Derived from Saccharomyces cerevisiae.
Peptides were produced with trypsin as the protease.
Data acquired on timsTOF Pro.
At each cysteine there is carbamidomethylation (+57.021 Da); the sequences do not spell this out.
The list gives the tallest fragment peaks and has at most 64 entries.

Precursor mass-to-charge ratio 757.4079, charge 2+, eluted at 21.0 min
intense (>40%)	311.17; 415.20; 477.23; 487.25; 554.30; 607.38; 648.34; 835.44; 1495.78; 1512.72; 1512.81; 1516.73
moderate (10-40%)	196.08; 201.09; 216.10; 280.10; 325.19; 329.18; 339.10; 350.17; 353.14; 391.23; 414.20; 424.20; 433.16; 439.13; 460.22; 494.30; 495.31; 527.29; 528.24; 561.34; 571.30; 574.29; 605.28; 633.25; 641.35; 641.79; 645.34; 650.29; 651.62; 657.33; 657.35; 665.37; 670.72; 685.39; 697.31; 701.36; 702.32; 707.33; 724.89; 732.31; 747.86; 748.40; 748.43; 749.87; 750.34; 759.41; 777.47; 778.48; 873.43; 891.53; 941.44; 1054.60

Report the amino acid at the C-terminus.
The residue is lysine (K).

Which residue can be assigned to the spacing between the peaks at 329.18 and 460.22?
Gap: 131.04 | Match: methionine (M) | Residue mass: 131.04

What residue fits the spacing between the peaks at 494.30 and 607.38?
The gap is 113.08, which matches leucine or isoleucine (L/I), residue mass 113.08.

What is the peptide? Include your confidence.
ISQMYNAVLYLAK (confidence 99%)

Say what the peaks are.
m/z 494.30: y4
m/z 607.38: y5 +L
m/z 891.53: y8 +NAV
m/z 1054.60: y9 +Y
m/z 657.35: y11^2+ +QM
m/z 329.18: b3 +ISQ
m/z 460.22: b4 +M
m/z 311.17: b3-H2O
m/z 605.28: b5-H2O
m/z 748.40: parent-H2O^2+

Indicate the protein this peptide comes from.
AP-3 complex subunit beta (APL6, P46682), residues 588 to 600.

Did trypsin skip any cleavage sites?
None.